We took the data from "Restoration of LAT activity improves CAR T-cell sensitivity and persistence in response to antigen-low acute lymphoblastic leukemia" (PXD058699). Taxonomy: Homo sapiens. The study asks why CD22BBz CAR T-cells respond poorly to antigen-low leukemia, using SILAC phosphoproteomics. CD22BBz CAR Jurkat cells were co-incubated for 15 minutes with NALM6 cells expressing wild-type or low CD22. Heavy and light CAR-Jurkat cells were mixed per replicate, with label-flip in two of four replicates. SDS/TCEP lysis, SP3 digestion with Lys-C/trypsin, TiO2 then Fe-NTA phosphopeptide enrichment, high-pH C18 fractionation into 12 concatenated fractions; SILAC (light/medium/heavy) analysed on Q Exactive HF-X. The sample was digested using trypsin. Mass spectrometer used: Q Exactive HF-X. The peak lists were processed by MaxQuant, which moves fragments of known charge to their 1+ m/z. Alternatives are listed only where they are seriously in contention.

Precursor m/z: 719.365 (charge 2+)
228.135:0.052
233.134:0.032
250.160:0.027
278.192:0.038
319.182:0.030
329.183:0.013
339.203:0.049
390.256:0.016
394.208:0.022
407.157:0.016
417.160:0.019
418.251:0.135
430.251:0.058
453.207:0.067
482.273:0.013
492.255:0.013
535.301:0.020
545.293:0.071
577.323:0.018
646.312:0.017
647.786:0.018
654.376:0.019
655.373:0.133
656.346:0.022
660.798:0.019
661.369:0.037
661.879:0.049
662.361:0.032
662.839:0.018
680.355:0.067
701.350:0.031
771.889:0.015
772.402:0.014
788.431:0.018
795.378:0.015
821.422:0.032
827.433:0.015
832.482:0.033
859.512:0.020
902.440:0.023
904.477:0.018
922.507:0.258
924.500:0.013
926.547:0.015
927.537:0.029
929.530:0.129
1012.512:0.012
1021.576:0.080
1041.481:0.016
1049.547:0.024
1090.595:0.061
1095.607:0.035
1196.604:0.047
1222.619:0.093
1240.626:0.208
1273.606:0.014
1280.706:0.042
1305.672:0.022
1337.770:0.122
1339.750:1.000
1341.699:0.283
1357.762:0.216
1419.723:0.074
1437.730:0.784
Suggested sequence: SR[Label:13C(6)]S[Phospho]VPSSLQASAR[Label:13C(6)] [medium]
Assigned peaks:
228.135:0.052 (?)
233.134:0.032 (b2-NH3)
250.160:0.027 (b2)
278.192:0.038 (?)
319.182:0.030 (b3-H3PO4)
329.183:0.013 (?)
339.203:0.049 (?)
390.256:0.016 (?)
394.208:0.022 (?)
407.157:0.016 (?)
417.160:0.019 (b3)
418.251:0.135 (b4-H3PO4)
430.251:0.058 (?)
453.207:0.067 (?)
482.273:0.013 (?)
492.255:0.013 (?)
535.301:0.020 (?)
545.293:0.071 (?)
577.323:0.018 (?)
646.312:0.017 (?)
647.786:0.018 (?)
654.376:0.019 (?)
655.373:0.133 (?)
656.346:0.022 (?)
660.798:0.019 (?)
661.369:0.037 (?)
661.879:0.049 (?)
662.361:0.032 (?)
662.839:0.018 (?)
680.355:0.067 (?)
701.350:0.031 (?)
771.889:0.015 (?)
772.402:0.014 (?)
788.431:0.018 (?)
795.378:0.015 (?)
821.422:0.032 (?)
827.433:0.015 (?)
832.482:0.033 (?)
859.512:0.020 (?)
902.440:0.023 (?)
904.477:0.018 (?)
922.507:0.258 (y9)
924.500:0.013 (?)
926.547:0.015 (?)
927.537:0.029 (?)
929.530:0.129 (?)
1012.512:0.012 (?)
1021.576:0.080 (y10)
1041.481:0.016 (?)
1049.547:0.024 (?)
1090.595:0.061 (y11-H3PO4)
1095.607:0.035 (?)
1196.604:0.047 (?)
1222.619:0.093 (?)
1240.626:0.208 (?)
1273.606:0.014 (?)
1280.706:0.042 (?)
1305.672:0.022 (?)
1337.770:0.122 (?)
1339.750:1.000 (?)
1341.699:0.283 (?)
1357.762:0.216 (?)
1419.723:0.074 (?)
1437.730:0.784 (prec)